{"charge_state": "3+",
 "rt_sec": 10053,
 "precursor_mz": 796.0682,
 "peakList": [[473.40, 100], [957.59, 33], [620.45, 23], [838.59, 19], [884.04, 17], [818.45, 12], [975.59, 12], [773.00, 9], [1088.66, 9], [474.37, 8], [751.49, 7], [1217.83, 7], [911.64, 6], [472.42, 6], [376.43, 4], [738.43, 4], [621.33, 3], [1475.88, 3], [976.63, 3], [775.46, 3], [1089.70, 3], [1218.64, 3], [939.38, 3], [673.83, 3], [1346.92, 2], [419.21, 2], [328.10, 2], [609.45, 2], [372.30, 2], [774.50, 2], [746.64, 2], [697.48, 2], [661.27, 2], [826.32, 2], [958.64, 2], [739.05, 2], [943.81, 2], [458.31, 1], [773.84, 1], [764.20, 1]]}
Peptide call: (tmt)-PMGIM(ox)SILEEEC(cam)MFPK(tmt)
Conf.: 0.60
Lower-ranked matches: (tmt)-PM(ox)GIMSILEEEC(cam)MFPK(tmt) (confidence 0.35)
Positional isomers that this scan does not fully resolve.
Precursor neutral mass: 2385.183 Da
Labelled peaks, assuming the first: b2 (458.31), y2 (473.40), y2+i (474.37), b9²⁺ (609.45), y3 (620.45), y3+i (621.33), b10²⁺ (673.83), b11²⁺ (738.43), y4 (751.49), b5 (775.46), b12²⁺ (818.45), b13²⁺ (884.04), y5 (911.64), b14²⁺ or b7-H2O (957.59), b7 (975.59), b7+i (976.63), b8 (1088.66), b8+i (1089.70), b9 (1217.83), b9+i (1218.64), b10 (1346.92), b11 (1475.88)

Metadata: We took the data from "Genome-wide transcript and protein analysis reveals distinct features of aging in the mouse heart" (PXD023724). The specimen is from Mus musculus. Experimental condition: strain: Diversity Outbred; material: heart; mixed in run: 10 mice of ages 6, 12 and 18 months, both sexes. Digestion protease: trypsin. Spectra were acquired by CID fragmentation; the instrument was Orbitrap Fusion. Expect fragment mass errors of up to 0.5 m/z.